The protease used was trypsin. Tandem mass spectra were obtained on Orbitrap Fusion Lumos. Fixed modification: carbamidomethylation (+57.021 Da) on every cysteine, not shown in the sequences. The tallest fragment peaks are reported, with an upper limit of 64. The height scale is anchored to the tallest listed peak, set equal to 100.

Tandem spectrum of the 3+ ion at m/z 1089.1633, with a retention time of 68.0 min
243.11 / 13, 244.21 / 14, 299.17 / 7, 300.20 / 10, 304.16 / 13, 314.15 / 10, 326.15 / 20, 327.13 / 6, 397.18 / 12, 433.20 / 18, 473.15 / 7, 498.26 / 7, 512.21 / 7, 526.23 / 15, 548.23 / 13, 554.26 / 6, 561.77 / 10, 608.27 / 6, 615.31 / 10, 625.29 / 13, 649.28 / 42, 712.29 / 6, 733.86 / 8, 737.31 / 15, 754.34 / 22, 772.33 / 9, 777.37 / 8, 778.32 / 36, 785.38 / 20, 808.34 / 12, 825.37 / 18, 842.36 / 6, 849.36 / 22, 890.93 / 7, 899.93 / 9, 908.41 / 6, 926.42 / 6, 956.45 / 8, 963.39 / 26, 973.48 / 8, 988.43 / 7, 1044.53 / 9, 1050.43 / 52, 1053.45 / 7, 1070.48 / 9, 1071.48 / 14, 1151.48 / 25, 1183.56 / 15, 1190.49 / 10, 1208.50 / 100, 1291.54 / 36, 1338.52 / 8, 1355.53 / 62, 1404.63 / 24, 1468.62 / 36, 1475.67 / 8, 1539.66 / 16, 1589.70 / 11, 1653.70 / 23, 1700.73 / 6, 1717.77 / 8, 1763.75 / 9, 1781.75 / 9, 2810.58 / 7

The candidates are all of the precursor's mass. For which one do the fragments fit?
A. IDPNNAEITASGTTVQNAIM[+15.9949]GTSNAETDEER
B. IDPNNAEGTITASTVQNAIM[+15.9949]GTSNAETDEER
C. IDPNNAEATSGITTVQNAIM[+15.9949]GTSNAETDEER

Choice C (IDPNNAEATSGITTVQNAIM[+15.9949]GTSNAETDEER). b and y ion matches: 20 for A, 19 for B and 22 for C.

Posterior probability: 99%
Labelled peaks:
- 243.11: int QN
- 299.17: int NAI
- 304.16: y2
- 314.15: int QNA
- 326.15: int PNN
- 327.13: int DPN
- 397.18: int PNNA
- 433.20: y3
- 526.23: int PNNAE
- 548.23: y4
- 554.26: b5
- 608.27: b6-NH3
- 625.29: b6
- 649.28: y5
- 737.31: b7-NH3
- 754.34: b7
- 778.32: y6
- 808.34: b8-NH3
- 825.37: b8
- 849.36: y7
- 908.41: b9-H2O
- 926.42: b9
- 963.39: y8
- 1050.43: y9
- 1053.45: b11-NH3
- 1070.48: b11
- 1151.48: y10
- 1183.56: b12
- 1190.49: y11-H2O
- 1208.50: y11
- 1291.54: y12-CH4SO
- 1338.52: y12-NH3
- 1355.53: y12
- 1404.63: y27-H2O++
- 1468.62: y13
- 1475.67: y14-CH4SO
- 1539.66: y14
- 1589.70: y15-CH4SO
- 1653.70: y15
- 1717.77: y16-CH4SO
- 1763.75: y16-H2O
- 1781.75: y16